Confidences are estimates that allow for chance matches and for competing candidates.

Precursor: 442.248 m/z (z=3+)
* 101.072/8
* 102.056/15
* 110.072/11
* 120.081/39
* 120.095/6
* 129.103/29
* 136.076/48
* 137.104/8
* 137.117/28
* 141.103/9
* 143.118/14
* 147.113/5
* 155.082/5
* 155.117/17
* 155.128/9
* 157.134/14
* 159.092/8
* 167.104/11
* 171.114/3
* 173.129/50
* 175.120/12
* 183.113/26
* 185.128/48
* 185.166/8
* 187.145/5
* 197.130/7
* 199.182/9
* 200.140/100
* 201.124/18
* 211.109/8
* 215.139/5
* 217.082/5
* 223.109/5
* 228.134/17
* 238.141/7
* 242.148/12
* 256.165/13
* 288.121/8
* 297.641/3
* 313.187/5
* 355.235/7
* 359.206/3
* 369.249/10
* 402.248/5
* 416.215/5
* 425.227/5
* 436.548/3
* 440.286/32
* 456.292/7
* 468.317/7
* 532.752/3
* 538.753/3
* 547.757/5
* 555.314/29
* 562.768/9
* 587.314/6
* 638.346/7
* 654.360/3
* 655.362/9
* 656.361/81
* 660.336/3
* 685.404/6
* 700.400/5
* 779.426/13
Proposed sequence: no reliable match
Observed mass: 1323.722 Da

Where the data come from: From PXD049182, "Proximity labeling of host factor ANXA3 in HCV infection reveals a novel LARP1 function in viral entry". Sample details: organism: Homo sapiens; hepatitis C virus; strain: Huh7.5; material: cell lysate streptavidin pull-down; extract: biotinylated proteins, streptavidin enrichment, in-gel trypsin digest. The sample was digested using trypsin. Instrument: Q Exactive, HCD.